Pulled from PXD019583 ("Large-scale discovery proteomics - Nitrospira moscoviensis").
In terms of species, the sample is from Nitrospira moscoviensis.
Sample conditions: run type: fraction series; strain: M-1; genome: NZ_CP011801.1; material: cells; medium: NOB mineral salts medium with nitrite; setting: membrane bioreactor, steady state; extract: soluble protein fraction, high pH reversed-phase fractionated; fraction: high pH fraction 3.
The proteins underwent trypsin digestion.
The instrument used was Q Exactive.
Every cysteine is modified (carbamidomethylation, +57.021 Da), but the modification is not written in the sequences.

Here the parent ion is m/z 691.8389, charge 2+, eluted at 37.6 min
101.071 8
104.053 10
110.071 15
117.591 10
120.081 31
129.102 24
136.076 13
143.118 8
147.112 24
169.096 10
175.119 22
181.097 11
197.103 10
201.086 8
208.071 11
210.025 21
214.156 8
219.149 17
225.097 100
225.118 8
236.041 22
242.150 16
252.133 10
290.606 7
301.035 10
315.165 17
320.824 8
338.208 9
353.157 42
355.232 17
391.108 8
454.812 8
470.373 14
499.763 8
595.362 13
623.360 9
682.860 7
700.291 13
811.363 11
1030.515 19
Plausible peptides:
  SHQPAEEAMAALK, probability 0.90
Modifications: none; Theoretical neutral mass: 1381.6660 Da; Precursor mass error: -2.0 ppm; Intensity explained: 40%; Bond coverage: 3 of 12; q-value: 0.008; Protein match: Serine--tRNA ligase (serS, A0A0K2GAW0); Location: 64-76; Protein's organism: Nitrospira moscoviensis; Measured neutral mass: 1381.663 Da
Peaks accounted for:
101.071: Imm-Q
104.053: Imm-M
110.071: Imm-H
129.102: y1-H2O
147.112: y1
197.103: a2
225.097: b2
353.157: b3
1030.515: y10